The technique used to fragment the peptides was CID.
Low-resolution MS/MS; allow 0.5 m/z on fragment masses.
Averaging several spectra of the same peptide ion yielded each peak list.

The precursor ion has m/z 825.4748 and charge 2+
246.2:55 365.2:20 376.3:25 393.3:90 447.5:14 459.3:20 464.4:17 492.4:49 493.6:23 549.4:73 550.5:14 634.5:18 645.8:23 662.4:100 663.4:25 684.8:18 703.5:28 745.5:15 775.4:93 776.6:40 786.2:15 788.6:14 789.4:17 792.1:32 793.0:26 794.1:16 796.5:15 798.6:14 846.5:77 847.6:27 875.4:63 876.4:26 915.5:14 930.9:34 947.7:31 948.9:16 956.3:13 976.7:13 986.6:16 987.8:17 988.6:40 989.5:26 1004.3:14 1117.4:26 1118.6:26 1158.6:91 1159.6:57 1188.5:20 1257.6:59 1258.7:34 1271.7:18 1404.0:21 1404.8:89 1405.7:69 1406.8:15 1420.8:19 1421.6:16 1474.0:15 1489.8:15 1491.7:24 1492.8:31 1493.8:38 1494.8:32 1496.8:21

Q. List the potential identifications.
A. (tmt)-YVGLLATGLTADAR (confidence 0.99)

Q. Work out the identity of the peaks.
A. {"y2": 246.2, "y7": 703.5, "y9": 875.4, "y10": 988.6, "y12": 1158.6, "y13": 1257.6, "b1": 393.3, "b2": 492.4, "b3": 549.4, "b4": 662.4, "b5": 775.4, "b6": 846.5, "b7": 947.7, "b12": 1404.8, "b8-H2O": 986.6, "b11-H2O": 1271.7, "a1": 365.2, "a2": 464.4, "a4": 634.5, "b3 13C": 550.5, "b4 13C": 663.4, "b5 13C": 776.6, "b6 13C": 847.6, "y9 13C": 876.4, "y10 13C": 989.5, "y12 13C": 1159.6, "y13 13C": 1258.7, "b12 13C": 1405.7}

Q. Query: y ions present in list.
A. y2, y7, y9, y10, y12 and y13.

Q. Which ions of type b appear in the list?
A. b1, b2, b3, b4, b5, b6, b7 and b12.

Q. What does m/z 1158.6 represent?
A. At m/z 1158.6 the ion is y12, which denotes the last 12 residues (GLLATGLTADAR), charge 1+.